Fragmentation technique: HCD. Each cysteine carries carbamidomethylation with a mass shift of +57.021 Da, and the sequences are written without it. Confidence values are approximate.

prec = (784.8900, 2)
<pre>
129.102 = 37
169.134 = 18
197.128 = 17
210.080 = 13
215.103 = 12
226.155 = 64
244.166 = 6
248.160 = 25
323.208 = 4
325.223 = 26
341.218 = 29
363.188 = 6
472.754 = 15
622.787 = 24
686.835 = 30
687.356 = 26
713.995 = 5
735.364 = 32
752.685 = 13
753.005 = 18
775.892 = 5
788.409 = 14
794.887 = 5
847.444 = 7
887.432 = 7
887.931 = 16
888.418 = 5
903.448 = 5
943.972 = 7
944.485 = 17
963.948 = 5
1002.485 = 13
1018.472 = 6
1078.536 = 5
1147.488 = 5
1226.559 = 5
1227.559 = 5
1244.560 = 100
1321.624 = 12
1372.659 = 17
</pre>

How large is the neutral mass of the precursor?
Multiplying (m/z − 1.00728) by 2 gives a neutral mass of 1567.765 Da.

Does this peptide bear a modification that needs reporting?
None to report.

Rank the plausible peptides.
VPKPEDDTPVQDTK
Estimated confidence: 0.90
Also possible: -

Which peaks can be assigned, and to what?
248.160 y2
363.188 y3
687.356 y6
788.409 y7
903.448 y8
1018.472 y9
1244.560 y11
622.787 y11(2+)
1372.659 y12
686.835 y12(2+)
735.364 y13(2+)
197.128 b2
325.223 b3
1078.536 b10
1321.624 b12
129.102 y1-18
1226.559 y11-18
169.134 a2
775.892 prec-18(2+)
226.155 int. PK
323.208 int. PKP
1227.559 y11-18 13C

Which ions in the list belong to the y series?
y2, y3, y6, y7, y8, y9, y11, y12 and y13.

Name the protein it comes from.
CapZ-interacting protein (RCSD1, Q6JBY9), residues 402 to 415.

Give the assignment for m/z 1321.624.
At m/z 1321.624: b12, corresponding to the first 12 residues (VPKPEDDTPVQD), charge 1+.